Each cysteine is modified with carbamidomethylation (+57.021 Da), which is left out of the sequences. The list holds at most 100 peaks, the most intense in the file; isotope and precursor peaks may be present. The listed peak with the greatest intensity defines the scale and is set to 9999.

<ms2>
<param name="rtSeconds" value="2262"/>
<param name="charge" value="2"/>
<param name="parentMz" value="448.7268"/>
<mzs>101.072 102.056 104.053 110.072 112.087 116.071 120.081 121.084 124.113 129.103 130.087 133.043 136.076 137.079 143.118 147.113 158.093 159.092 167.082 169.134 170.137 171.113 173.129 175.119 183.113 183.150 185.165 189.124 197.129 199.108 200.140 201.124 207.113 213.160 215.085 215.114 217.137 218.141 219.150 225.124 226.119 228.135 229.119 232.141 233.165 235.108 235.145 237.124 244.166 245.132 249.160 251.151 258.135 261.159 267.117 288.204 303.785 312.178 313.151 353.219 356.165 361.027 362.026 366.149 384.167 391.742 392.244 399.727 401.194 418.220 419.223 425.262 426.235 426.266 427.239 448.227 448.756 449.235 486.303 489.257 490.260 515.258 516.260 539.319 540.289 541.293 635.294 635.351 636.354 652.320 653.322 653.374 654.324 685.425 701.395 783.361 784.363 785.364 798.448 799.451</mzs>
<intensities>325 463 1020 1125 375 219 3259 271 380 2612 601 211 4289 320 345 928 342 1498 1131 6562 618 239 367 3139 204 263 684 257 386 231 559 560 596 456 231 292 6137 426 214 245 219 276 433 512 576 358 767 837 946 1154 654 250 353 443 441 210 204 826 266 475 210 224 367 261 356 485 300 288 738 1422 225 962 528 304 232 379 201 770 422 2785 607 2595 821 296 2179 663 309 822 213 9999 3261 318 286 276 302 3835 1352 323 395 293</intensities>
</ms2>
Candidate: IMYAWGR (confidence 99%)
Elemental formula: C42H61N11O9S
Mass error: +1.8 ppm
Bond coverage: 6 of 6
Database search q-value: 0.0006
Protein: Peptidyl-glycine alpha-amidating monooxygenase B-like isoform X1 (LOC116290559, A0A6P8HEP5)
Residues: 128-134
Measured neutral mass: 895.439 Da
Residues whose order the peaks leave open: none
Peak assignments: imm M 104.05, imm R-NH3 112.09, imm Y 136.08, imm Y iso1 137.08, y1-NH3 158.09, imm W 159.09, y1 175.12, internal YA-CO 207.11, y2-NH3 215.11, a2 217.14, a2 iso1 218.14, y2 232.14, internal YA 235.11, b2 245.13, internal MYA 366.15, y3-NH3 401.19, y3 418.22, y3 iso1 419.22, y4 489.26, y4 iso1 490.26, y5-NH3 635.29, y5 652.32, y5 iso1 653.32, y5 iso2 654.32, y6 783.36, y6 iso1 784.36, y6 iso2 785.36

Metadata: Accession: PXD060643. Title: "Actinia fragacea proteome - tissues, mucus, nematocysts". The sample is from Actinia fragacea. The sample: extract: SDT buffer protein extract, trypsin digest. Enzymatic digestion was performed using trypsin. Instrument = Q Exactive HF; fragmentation = HCD.